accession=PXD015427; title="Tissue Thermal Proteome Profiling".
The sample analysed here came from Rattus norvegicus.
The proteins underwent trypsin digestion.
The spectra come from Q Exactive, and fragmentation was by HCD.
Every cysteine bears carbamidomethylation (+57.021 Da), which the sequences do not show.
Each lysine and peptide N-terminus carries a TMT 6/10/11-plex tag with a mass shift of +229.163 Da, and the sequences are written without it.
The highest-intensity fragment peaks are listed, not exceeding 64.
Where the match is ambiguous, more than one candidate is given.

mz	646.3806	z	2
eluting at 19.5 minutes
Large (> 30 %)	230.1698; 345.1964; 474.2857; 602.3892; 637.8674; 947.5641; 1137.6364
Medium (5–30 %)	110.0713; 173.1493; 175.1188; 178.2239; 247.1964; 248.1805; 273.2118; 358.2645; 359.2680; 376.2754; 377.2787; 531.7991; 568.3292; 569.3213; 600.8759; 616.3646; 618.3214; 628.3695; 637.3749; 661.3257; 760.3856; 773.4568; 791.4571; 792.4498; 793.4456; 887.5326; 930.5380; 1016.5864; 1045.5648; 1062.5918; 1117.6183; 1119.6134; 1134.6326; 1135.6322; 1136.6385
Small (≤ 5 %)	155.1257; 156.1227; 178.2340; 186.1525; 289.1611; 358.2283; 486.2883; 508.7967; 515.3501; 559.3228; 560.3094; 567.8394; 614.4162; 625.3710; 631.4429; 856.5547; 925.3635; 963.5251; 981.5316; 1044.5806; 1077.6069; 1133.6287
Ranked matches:
  N[+0.9840]GCVVKR - 0.90
Modifications: deamidation on N1 | Chemical formula: C49[13C]8H100N14[15N]2O15S | Precursor neutral mass: 1290.747 Da | Residues whose order the peaks leave open: G2-V4
Ions assigned:
175.1188,y1
230.1698,whole tag
345.1964,b1
474.2857,y6 2+
515.3501,y2-NH3
559.3228,b6 2+
614.4162,y3-NH3
631.4429,y3
637.3749,p-H2O 2+
637.8674,p-NH3 2+
760.3856,b5
930.5380,y6-NH3
947.5641,y6